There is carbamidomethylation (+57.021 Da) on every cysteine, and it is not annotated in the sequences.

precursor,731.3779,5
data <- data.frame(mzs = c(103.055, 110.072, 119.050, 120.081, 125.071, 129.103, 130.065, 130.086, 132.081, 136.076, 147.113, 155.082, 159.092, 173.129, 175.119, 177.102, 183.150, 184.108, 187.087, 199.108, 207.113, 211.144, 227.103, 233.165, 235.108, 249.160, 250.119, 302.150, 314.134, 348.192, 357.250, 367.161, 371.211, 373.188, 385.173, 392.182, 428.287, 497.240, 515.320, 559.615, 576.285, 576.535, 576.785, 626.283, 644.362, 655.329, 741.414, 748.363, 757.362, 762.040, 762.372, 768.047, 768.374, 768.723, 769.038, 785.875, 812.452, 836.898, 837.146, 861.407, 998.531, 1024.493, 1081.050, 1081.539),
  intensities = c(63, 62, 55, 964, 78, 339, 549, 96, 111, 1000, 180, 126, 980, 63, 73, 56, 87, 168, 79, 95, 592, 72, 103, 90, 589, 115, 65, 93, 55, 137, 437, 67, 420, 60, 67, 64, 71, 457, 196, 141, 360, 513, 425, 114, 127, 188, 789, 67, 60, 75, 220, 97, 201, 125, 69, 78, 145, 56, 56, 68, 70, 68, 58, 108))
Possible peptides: {"YALYDATYETKESKKEDLVFIFWAPESAPLK": 0.90}
Modifications: none
Chemical formula: C173H254N36O51
Share of listed intensity explained: 60%
Precursor neutral mass: 3651.853 Da
Order not fixed by the main ion series: Y1-A2, Y4-D5, A6-F22, P29-L30
Fragment annotation: {"120.081": "imm(F)", "129.103": "y1-H2O", "130.086": "y1-NH3", "136.076": "imm(Y)", "147.113": "y1", "159.092": "imm(W)", "183.150": "int PL-CO", "199.108": "int PE-CO", "207.113": "a2", "211.144": "int PL", "227.103": "int PE", "235.108": "b2", "249.160": "y5-H2O++", "314.134": "int PES", "348.192": "b3", "357.250": "y3", "371.211": "y7++", "385.173": "int APES", "392.182": "int LYD", "428.287": "y4", "515.320": "y5", "626.283": "b5", "644.362": "y6", "741.414": "y7", "812.452": "y8", "998.531": "y9"}

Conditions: The biological source of the sample is Homo sapiens. The sample: material: peripheral blood mononuclear cells; treatment: untreated control; extract: nuclear proteins; method: Q Exactive LC-MS/MS. The sample was digested using trypsin. Acquired with HCD fragmentation.